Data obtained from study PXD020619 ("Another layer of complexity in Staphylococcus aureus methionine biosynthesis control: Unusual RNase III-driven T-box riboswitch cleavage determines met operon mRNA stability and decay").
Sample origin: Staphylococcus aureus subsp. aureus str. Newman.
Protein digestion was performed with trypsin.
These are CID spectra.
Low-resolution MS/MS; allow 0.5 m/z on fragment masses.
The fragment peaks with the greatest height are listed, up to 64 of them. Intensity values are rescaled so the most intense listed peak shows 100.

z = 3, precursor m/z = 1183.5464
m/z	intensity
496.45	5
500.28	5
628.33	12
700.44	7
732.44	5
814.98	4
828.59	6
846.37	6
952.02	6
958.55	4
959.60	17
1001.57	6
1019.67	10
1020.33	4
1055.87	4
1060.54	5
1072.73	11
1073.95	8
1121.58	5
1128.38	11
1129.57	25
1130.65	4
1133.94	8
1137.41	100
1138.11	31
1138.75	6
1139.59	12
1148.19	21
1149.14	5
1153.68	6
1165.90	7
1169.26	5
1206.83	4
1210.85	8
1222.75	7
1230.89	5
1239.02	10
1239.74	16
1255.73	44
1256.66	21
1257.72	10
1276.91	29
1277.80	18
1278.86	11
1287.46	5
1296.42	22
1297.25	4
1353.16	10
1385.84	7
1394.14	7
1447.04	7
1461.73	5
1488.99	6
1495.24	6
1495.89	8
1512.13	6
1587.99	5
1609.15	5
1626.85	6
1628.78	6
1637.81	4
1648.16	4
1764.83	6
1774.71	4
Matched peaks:
- y21++, 1137.41
- y12, 1255.73
- b11, 1276.91
- b10 or y31+++, 1129.57
- y12 13C, 1256.66
- b11 13C, 1277.80
- b8, 959.60
- y5, 628.33
- b9, 1072.73
- y21-H2O++ or y21-NH3++, 1128.38
- y23++, 1239.02
- y22++, 1210.85
- b7, 846.37
- y16, 1626.85
Candidates:
1) YK(+8.01)DQGFVILGFPC(+57.02)NQFGGQEPGSGEEAAQNC(+57.02)K(+8.01) [fairly confident]
Molecular formula: C141[13C]12H226N38[15N]4O51S2 | Monoisotopic mass: 3547.6108 Da | Error: +1.9 ppm | Matched intensity: 46% | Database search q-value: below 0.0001 | Protein match: Glutathione peroxidase homolog BsaA (bsaA, P64290) | Protein's organism: Staphylococcus aureus